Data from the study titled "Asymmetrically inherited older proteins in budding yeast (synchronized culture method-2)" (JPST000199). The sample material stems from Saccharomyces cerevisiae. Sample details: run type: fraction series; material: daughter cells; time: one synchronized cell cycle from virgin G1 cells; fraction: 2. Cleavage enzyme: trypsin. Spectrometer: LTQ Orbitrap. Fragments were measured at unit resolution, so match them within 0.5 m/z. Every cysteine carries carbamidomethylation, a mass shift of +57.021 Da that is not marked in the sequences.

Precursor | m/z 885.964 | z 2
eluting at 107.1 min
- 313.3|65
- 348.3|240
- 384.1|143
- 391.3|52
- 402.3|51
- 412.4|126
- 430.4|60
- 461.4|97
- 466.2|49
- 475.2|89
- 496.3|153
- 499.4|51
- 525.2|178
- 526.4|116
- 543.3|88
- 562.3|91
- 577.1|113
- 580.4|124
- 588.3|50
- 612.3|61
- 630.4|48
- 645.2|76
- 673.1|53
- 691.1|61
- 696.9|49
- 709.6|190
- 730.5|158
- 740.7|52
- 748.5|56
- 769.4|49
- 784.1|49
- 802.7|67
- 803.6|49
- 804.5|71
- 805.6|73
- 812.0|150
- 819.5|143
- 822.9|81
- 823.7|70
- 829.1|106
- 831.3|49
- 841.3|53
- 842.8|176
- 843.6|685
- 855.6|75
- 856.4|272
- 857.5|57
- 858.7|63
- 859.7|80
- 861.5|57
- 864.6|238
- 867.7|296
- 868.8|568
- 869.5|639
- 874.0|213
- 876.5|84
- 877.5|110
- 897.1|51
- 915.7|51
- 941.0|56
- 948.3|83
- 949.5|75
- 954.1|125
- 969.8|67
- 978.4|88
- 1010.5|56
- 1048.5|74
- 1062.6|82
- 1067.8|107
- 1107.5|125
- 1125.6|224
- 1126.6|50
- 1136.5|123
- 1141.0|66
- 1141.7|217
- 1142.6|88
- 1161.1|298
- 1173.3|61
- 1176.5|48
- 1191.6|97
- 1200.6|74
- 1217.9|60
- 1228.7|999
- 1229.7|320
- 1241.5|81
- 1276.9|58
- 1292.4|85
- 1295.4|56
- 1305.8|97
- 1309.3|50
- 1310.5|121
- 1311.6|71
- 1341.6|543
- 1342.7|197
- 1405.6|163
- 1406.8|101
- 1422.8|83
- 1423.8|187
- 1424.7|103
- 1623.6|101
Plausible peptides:
1) ESNVISGDIFELINSK[+6.0201] (90%)
Elemental formula: C71[13C]6H125N19O28
Share of listed intensity explained: 32%
Bonds covered: 7 of 15
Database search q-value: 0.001
Source protein: LAS seventeen-binding protein 1 (LSB1, P53281)
Order not shown by the fragments: E1-V4, G7-D8, L12-K16
Interpreted peaks: 313.3 -> b(3)-H2O, 402.3 -> a(4), 430.4 -> b(4), 525.2 -> b(5)-H2O, 543.3 -> b(5), 562.3 -> y(5)-H2O or y(10)-H2O 2+, 580.4 -> y(5), 612.3 -> b(6)-H2O, 630.4 -> b(6), 709.6 -> y(6), 856.4 -> y(7), 857.5 -> y(7) isotope, 969.8 -> y(8), 1062.6 -> b(10), 1141.7 -> y(10), 1142.6 -> y(10) isotope, 1191.6 -> b(11), 1228.7 -> y(11), 1229.7 -> y(11) isotope, 1341.6 -> y(12), 1342.7 -> y(12) isotope, 1422.8 -> y(13)-H2O, 1423.8 -> y(13)-NH3, 1424.7 -> y(13)-NH3 isotope